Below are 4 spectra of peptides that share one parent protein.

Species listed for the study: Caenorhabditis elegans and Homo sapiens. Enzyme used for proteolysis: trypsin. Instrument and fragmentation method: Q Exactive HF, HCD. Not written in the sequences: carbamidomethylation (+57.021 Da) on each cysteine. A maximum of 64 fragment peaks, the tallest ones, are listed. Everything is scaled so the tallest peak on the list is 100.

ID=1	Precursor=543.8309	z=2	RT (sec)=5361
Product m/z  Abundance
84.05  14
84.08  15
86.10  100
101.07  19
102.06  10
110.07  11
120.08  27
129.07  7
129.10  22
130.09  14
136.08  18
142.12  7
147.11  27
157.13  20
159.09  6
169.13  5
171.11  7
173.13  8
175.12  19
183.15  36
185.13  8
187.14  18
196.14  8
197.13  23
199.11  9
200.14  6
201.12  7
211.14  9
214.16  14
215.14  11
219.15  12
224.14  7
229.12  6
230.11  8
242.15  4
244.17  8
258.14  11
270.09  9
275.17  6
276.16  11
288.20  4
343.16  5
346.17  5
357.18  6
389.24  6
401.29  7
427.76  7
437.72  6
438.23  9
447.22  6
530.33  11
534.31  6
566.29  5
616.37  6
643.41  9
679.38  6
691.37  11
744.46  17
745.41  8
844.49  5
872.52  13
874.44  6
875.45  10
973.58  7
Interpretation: ITQTIEIIR (99%)
Matched peaks:
immonium E-H2O	84.05
immonium L/I	86.10
immonium Q	101.07
immonium E	102.06
y1	175.12
a2	187.14
b2-H2O	197.13
b2	215.14
y2	288.20
y3	401.29
y7-H2O²⁺	427.76
y4	530.33
y5	643.41
y6	744.46
y7	872.52
y8	973.58

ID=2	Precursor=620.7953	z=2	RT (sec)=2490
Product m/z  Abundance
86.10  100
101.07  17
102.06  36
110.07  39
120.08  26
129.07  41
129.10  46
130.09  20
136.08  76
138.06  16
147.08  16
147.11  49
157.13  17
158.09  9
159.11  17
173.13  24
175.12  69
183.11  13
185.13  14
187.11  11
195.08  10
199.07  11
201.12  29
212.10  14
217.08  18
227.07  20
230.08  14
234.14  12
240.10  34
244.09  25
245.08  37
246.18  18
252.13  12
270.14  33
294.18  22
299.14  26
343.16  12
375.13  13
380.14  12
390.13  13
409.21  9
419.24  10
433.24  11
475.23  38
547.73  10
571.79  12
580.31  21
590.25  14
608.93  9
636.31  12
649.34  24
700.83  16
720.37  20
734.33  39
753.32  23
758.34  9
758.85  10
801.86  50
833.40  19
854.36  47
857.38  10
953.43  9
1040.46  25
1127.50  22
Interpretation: ISSVTYDGQDR (99%)
Matched peaks:
immonium L/I	86.10
immonium Q	101.07
immonium Y	136.08
y1-NH3	158.09
a2	173.13
y1	175.12
b2-H2O	183.11
b2	201.12
b3-H2O	270.14
int. TYD	380.14
y4	475.23
y5	590.25
y6	753.32
y7	854.36
y8	953.43
y9	1040.46
y10	1127.50

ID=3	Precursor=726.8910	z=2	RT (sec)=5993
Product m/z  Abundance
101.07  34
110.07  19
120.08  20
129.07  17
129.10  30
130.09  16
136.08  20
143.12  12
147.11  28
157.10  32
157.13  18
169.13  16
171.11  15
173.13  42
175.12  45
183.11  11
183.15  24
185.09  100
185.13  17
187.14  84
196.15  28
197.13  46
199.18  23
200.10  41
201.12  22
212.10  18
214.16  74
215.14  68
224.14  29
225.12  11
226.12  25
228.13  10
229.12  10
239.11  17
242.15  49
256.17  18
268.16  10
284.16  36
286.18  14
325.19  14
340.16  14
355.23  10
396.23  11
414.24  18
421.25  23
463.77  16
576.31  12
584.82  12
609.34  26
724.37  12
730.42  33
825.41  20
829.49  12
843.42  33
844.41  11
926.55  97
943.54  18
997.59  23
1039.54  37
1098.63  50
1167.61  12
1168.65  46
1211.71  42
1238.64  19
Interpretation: TLAQITTDSAIYR (99%)
Matched peaks:
immonium Q	101.07
immonium Y	136.08
y1	175.12
a2	187.14
b2-H2O	197.13
b2	215.14
b3-H2O	268.16
b3	286.18
b4-H2O	396.23
b4	414.24
y5	609.34
y6	724.37
y7	825.41
y9	1039.54
y10	1167.61
y11	1238.64
Likely interfering peptide: QIITAPVQSQVIR, charge 2, m/z 726.93; its peaks: b2 242.15, b3 355.23, y6 730.42, y7 829.49, y8 926.55, y9 997.59, y10 1098.63, y11 1211.71

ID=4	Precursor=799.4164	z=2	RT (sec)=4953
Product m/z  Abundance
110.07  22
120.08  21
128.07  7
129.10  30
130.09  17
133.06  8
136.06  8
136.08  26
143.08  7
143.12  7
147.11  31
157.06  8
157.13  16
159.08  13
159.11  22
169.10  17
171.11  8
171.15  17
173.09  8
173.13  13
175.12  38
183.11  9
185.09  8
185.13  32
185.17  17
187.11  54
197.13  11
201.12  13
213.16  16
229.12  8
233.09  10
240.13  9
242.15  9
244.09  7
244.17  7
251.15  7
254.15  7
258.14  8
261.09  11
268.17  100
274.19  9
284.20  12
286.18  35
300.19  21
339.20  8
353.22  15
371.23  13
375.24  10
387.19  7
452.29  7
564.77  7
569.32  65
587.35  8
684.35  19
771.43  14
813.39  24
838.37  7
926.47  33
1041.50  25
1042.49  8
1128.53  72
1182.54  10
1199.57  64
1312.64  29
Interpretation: VSVLASDLEDGHTVR (99%)
Matched peaks:
immonium H	110.07
int. LA-CO	157.13
int. AS	159.08
a2	159.11
b2-H2O	169.10
int. TV-CO	173.13
y1	175.12
int. TV-H2O	183.11
int. LA	185.13
int. VL-CO	185.17
b2	187.11
int. TV	201.12
int. VL	213.16
int. DL	229.12
b3-H2O	268.17
y2	274.19
int. VLA	284.20
b3	286.18
int. SVL	300.19
int. SVLA	371.23
y3	375.24
int. LASD	387.19
b5-H2O	452.29
y10²⁺	564.77
y5	569.32
y6	684.35
y7	813.39
y8	926.47
y9	1041.50
y10	1128.53
y11-NH3	1182.54
y11	1199.57
y12	1312.64

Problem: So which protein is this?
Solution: Low-density lipoprotein receptor-related protein (lrp-1, Q04833, Caenorhabditis elegans).